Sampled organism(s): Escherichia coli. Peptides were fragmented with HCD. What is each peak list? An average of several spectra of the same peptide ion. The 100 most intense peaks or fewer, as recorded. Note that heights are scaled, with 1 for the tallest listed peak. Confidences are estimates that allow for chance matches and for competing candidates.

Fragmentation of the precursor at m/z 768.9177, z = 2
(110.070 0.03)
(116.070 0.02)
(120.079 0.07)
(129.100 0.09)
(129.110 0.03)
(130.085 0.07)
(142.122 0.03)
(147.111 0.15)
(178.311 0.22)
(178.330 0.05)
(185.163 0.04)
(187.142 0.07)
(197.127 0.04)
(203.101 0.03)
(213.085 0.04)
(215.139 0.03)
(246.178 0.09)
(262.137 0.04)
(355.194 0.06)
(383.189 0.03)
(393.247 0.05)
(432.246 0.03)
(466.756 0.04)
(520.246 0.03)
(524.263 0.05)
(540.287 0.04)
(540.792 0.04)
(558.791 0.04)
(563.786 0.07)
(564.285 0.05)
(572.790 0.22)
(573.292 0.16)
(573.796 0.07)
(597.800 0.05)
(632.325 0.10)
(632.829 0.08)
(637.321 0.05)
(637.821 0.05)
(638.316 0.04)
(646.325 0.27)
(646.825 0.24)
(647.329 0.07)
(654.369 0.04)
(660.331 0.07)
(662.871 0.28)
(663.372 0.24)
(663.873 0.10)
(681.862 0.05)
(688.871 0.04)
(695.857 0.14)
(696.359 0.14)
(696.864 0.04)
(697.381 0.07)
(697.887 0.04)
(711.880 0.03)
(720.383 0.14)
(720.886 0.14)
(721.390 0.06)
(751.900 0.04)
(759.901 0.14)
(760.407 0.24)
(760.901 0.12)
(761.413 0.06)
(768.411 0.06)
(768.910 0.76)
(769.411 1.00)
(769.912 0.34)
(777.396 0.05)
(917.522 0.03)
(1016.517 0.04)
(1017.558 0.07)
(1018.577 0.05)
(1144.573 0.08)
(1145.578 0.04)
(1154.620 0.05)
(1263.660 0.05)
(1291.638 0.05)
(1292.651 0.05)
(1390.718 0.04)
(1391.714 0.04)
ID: PN[Deamidated]GLHTRPAAQFVK
Certainty: 0.99
PTMs: deamidation on N2
Calculated mass: 1535.8209 Da
Matched intensity: 80%
Source protein: Phosphocarrier protein HPr (ptsH, P0AA04)
Protein positions: 11-24
Labelled peaks:
110.070  immonium H
120.079  immonium F
129.100  y1-H2O
129.110  immonium R
130.085  y1-NH3
147.111  y1
213.085  b2
246.178  y2
355.194  a4
383.189  b4
393.247  y3
520.246  b5
563.786  b11-H2O^2
564.285  b11-H2O^2 M+1
572.790  b11^2
573.292  b11^2 M+1
573.796  b11^2 M+2
637.321  b12-H2O^2
637.821  b12-H2O^2 M+1
638.316  b12-H2O^2 M+2
646.325  b12^2
646.825  b12^2 M+1
647.329  b12^2 M+2
662.871  y12^2
663.372  y12^2 M+1
663.873  y12^2 M+2
695.857  b13^2
696.359  b13^2 M+1
696.864  b13^2 M+2
720.383  y13^2
720.886  y13^2 M+1
721.390  y13^2 M+2
759.901  precursor-H2O^2
760.407  precursor-H2O^2 M+1
760.901  precursor-H2O^2 M+2
761.413  precursor-H2O^2 M+3
768.910  precursor^2
769.411  precursor^2 M+1
769.912  precursor^2 M+2
777.396  b7
1016.517  b10
1144.573  b11
1145.578  b11 M+1
1154.620  y10
1263.660  a12
1291.638  b12
1292.651  b12 M+1
1390.718  b13
1391.714  b13 M+1